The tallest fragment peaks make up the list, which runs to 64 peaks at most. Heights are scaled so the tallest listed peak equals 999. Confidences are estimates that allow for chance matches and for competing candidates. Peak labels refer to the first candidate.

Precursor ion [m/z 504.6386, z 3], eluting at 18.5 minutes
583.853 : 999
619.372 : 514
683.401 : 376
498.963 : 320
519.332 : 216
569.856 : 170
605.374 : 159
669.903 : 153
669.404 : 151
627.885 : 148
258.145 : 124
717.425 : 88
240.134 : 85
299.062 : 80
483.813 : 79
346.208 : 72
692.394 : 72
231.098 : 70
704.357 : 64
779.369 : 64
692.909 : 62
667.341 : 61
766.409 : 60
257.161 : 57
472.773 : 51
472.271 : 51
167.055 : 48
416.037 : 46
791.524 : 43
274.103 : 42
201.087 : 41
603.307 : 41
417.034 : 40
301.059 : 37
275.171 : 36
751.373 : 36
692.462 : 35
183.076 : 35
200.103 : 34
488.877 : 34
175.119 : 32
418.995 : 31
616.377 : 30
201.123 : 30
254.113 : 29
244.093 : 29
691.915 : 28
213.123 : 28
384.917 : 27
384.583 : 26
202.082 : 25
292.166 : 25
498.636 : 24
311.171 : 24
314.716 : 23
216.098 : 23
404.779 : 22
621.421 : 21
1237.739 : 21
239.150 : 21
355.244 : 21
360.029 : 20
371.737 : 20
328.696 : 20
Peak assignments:
| m/z | ion |
|---|---|
| 275.171 | y2 |
| 346.208 | y3 |
| 603.307 | y6 |
| 704.357 | y7 |
| 355.244 | b6(2+) |
| 404.779 | b7(2+) |
| 483.813 | b9(2+) |
| 519.332 | b10(2+) |
| 583.853 | b11(2+) |
| 1237.739 | b12 |
| 619.372 | b12(2+) |
| 683.401 | b13(2+) |
| 257.161 | y2-H2O |
| 258.145 | y2-NH3 |
| 621.421 | b5-NH3 |
| 692.462 | b6-NH3 |
| 791.524 | b7-NH3 |
| 498.636 | parent-H2O(3+) |
| 498.963 | parent-NH3(3+) |
| 183.076 | AE-H2O internal |
| 200.103 | AQ internal |
| 201.087 | AE internal |
| 201.123 | VT internal |
What it could be:
- IRRIVAVTGAEAQK: 0.99
Modified residues: none; Chemical formula: C65H118N22O19; Calculated mass: 1510.8944 Da; Precursor mass error: -0.3 ppm; Share of listed intensity explained: 59%; Cleavages seen: 8 of 13; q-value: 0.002; Taxon: Homo sapiens

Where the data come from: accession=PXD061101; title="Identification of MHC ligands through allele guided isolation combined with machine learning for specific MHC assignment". Source organism: Homo sapiens. Experimental condition: strain: LP-1; material: cell line MHC class I immunopeptides; extract: 50% acetonitrile C18 elution. These are peptides measured without any protease digest. Fragment spectra were generated by HCD and measured on Q Exactive.